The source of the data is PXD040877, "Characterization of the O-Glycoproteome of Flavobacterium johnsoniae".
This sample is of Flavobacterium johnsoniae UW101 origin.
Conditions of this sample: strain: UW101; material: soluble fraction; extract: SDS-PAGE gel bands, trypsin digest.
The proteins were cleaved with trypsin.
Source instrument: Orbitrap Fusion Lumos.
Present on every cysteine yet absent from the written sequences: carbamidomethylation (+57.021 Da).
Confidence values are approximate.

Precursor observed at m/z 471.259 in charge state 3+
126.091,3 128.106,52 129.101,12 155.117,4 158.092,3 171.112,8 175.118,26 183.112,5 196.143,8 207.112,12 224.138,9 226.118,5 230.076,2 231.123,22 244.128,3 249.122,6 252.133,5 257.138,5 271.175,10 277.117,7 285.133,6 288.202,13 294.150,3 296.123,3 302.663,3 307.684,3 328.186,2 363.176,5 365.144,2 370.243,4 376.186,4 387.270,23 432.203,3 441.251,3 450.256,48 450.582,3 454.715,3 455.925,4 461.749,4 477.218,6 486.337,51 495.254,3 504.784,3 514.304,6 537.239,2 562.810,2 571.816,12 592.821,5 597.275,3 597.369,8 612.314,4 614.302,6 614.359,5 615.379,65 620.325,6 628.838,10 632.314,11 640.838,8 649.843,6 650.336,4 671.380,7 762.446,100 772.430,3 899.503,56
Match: [+42.0106]-INDKHFEVVIR
Reliability: 90%
Formula: C64H102N18O18; Theoretical neutral mass: 1410.7619 Da; Intensity explained: 75%; Precursor neutral mass: 1410.755 Da; Residues whose order the peaks leave open: none
Marked peaks: a1 128.11, y1-NH3 158.09, y1 175.12, int. ND 230.08, int. DK 244.13, int. FE-CO 249.12, b2-H2O 252.13, b4++ 257.14, y2-NH3 271.18, int. FE 277.12, int. HF 285.13, y2 288.20, int. EVV 328.19, y3-NH3 370.24, int. FEV 376.19, y3 387.27, y7-H2O++ 441.25, y7++ 450.26, b7-H2O++ 454.72, y4 486.34, b4-H2O 495.25, y8++ 514.30, y9-H2O++ 562.81, y9++ 571.82, y5-H2O 597.37, y5 615.38, y10-NH3++ 620.33, y10++ 628.84, b5-H2O 632.31, y6 762.45, y7 899.50